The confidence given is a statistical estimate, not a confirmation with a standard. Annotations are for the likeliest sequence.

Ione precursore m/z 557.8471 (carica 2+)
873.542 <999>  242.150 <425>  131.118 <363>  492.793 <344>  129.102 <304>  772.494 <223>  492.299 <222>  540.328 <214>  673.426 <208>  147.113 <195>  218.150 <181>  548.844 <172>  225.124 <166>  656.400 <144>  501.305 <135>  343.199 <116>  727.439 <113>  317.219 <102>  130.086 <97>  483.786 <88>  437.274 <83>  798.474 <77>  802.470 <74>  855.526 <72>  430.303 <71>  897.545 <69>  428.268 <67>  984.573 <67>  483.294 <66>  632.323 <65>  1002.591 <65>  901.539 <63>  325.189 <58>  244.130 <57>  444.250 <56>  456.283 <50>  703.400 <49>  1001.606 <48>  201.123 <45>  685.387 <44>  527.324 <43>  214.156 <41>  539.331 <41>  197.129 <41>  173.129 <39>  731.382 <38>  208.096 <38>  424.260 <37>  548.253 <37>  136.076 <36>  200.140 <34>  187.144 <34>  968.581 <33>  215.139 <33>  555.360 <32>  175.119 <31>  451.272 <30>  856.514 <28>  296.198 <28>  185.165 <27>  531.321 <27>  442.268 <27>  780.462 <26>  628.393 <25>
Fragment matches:
129.102 → y(1)-18
130.086 → y(1)-17
147.113 → y(1)
200.140 → y(2)-18
201.123 → y(2)-17
214.156 → a(2)
218.150 → y(2)
225.124 → b(2)-17
242.150 → b(2)
244.130 → internal DK
317.219 → y(3)
325.189 → b(3)-18
343.199 → b(3)
424.260 → b(4)-18
428.268 → y(8)-18(2+)
430.303 → y(4)
437.274 → y(8)(2+)
442.268 → b(4)
456.283 → internal VDKI
492.299 → y(9)-18(2+)
492.793 → y(9)-17(2+)
501.305 → y(9)(2+)
548.844 → p-18(2+)
656.400 → y(6)-17
673.426 → y(6)
685.387 → b(6)
772.494 → y(7)
780.462 → b(7)-18
798.474 → b(7)
855.526 → y(8)-18
856.514 → y(8)-17
873.542 → y(8)
897.545 → b(8)
968.581 → b(9)
984.573 → y(9)-17
1001.606 → y(9)
Candidate peptides:
1) LQTVDKIVAK, 99%
Formula: C50H91N13O15
Share of listed intensity explained: 74%
Bond coverage: 8 of 9
Protein: Selenocysteine-specific elongation factor (selB, Q6LXL4)
Protein's organism: Methanococcus maripaludis
Order not shown by the fragments: D5-K6
Probable second peptide in the scan: ITVVEVKEAK [z=2] - b(2) 215.139, y(6) 703.400, y(7) 802.470, y(8) 901.539, y(9) 1002.591

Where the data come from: Organisms in this study: Nitratidesulfovibrio vulgaris str. Hildenborough and Methanococcus maripaludis S2. Recorded for this sample: treatment: monoculture; material: whole cells; medium: CCMA medium, anaerobic, 37 °C; time: stationary phase. The protein sample was treated with trypsin for digestion. These are HCD spectra acquired on Orbitrap Exploris 480.